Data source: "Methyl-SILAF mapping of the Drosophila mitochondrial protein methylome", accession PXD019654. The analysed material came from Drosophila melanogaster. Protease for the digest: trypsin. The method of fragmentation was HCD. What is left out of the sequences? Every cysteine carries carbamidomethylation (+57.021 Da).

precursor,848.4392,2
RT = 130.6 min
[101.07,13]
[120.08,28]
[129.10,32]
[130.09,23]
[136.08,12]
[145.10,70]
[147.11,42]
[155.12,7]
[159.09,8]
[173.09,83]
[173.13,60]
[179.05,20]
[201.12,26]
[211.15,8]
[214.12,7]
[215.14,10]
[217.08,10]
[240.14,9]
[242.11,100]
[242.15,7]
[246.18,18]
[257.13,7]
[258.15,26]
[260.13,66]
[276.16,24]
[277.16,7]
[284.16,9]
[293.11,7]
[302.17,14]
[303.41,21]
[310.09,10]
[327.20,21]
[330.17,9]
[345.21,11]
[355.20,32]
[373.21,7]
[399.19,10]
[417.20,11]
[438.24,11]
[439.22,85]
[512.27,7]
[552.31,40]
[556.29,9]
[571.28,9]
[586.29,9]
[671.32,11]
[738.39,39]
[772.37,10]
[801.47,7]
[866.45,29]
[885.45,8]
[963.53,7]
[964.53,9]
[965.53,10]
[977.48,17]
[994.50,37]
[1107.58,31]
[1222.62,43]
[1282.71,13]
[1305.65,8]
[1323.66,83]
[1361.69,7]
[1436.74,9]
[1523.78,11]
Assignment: TASITDLQQWIYEK - very high, 99%
PTMs: none
Species: Drosophila melanogaster
Precursor neutral mass: 1694.864 Da
Residues whose order the peaks leave open: T1-A2
Peak assignments: 147.11 y(1) +K, 276.16 y(2) +E, 439.22 y(3) +Y, 552.31 y(4) +I, 738.39 y(5) +W, 866.45 y(6) +Q, 994.50 y(7) +Q, 1107.58 y(8) +L, 1222.62 y(9) +D, 1323.66 y(10) +T, 1436.74 y(11) +I, 1523.78 y(12) +S, 173.09 b(2) +TA, 260.13 b(3) +S, 373.21 b(4) +I, 129.10 y(1)-H2O, 130.09 y(1)-NH3, 258.15 y(2)-H2O, 977.48 y(7)-NH3, 1305.65 y(10)-H2O, 242.11 b(3)-H2O, 355.20 b(4)-H2O, 571.28 b(6)-H2O, 145.10 a(2), 345.21 a(4), 173.13 internal SI-CO, 201.12 internal SI, 215.14 internal IT, 217.08 internal TD, 242.15 internal LQ, 257.13 internal QQ, 277.16 internal IY, 284.16 internal SIT-H2O, 293.11 internal YE, 302.17 internal SIT, 330.17 internal ITD, 417.20 internal SITD, 556.29 internal LQQW, 101.07 immonium Q, 136.08 immonium Y, 159.09 immonium W